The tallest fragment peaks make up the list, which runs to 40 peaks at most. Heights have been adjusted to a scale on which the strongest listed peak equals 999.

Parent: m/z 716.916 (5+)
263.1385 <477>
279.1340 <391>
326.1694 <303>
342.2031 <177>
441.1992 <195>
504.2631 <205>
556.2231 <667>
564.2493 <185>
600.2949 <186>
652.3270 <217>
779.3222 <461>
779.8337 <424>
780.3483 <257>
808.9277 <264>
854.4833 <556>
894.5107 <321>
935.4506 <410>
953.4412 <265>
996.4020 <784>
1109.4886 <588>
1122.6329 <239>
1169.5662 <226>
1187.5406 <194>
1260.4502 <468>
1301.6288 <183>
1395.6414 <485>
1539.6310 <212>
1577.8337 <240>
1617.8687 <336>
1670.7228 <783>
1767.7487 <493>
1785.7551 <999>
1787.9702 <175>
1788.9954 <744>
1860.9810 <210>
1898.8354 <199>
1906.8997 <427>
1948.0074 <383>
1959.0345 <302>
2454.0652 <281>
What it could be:
- EPWDGKDGELPVEDDIDLSDVELDDLEKDEL with a calcium ion in place of two protons (+37.947 Da) (unlocalised) - 0.40
- something else - 0.60
Measured neutral mass: 3579.544 Da
Annotation:
263.1385 <477> n/a
279.1340 <391> n/a
326.1694 <303> int PVE
342.2031 <177> int IDL
441.1992 <195> n/a
504.2631 <205> y4+
556.2231 <667> int PVEDD
564.2493 <185> b10++
600.2949 <186> n/a
652.3270 <217> n/a
779.3222 <461> y13++
779.8337 <424> n/a
780.3483 <257> n/a
808.9277 <264> n/a
854.4833 <556> n/a
894.5107 <321> n/a
935.4506 <410> n/a
953.4412 <265> n/a
996.4020 <784> b9-H2O+
1109.4886 <588> b10-H2O+
1122.6329 <239> n/a
1169.5662 <226> n/a
1187.5406 <194> n/a
1260.4502 <468> n/a
1301.6288 <183> n/a
1395.6414 <485> n/a
1539.6310 <212> y13-H2O+
1577.8337 <240> n/a
1617.8687 <336> n/a
1670.7228 <783> y14+
1767.7487 <493> y15-H2O+
1785.7551 <999> y15+
1787.9702 <175> n/a
1788.9954 <744> n/a
1860.9810 <210> n/a
1898.8354 <199> y16+
1906.8997 <427> n/a
1948.0074 <383> n/a
1959.0345 <302> n/a
2454.0652 <281> b22+

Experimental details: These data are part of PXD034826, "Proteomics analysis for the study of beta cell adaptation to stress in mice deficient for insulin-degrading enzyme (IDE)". The sample was prepared from Mus musculus. Sample conditions: strain: NOD; material: pancreatic islets. The proteins had been digested by trypsin. The mass spectrometer used for acquisition was timsTOF. Fragments with a clear isotope pattern were recalculated as singly charged ions.